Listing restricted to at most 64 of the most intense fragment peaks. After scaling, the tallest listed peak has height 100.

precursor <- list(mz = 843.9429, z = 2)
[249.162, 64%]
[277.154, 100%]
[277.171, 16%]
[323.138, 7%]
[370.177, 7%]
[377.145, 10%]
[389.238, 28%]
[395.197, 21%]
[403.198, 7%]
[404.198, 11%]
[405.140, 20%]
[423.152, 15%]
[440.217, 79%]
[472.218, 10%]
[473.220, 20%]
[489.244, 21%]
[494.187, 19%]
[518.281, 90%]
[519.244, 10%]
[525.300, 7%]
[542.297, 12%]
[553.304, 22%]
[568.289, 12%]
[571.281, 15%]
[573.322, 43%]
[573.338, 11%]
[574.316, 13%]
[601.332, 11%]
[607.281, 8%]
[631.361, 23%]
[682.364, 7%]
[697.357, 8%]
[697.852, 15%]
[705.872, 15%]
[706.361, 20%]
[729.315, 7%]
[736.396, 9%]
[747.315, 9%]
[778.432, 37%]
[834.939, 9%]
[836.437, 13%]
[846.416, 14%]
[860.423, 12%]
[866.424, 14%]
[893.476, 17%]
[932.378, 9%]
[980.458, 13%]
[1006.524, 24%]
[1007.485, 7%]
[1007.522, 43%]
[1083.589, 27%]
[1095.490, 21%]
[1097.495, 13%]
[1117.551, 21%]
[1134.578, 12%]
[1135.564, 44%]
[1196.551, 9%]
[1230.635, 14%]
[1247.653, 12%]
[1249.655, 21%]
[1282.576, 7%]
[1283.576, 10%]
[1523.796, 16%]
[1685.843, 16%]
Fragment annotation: [(389.238, "y3"), (518.281, "y4"), (631.361, "y5"), (778.432, "y6"), (1006.524, "y8"), (1134.578, "y9"), (1247.653, "y10"), (705.872, "y11^2+"), (1523.796, "y12"), (277.154, "b2"), (440.217, "b3"), (553.304, "b4"), (1117.551, "y9-NH3"), (1230.635, "y10-NH3"), (697.357, "y11-NH3^2+"), (249.162, "a2"), (834.939, "p-H2O^2+"), (489.244, "int(NNFI)"), (519.244, "int(FIEE)")]
Leading candidate: YLYLQNNFIEEIK
Est. probability: 0.99
Modified residues: none
Error: +2.8 ppm
Matched intensity: 47%
Backbone bonds with an ion: 9 of 12
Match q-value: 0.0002
Precursor neutral mass: 1685.871 Da
Order not fixed by the main ion series: E11-K13

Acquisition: The digestion used trypsin. Spectrometer: timsTOF Pro.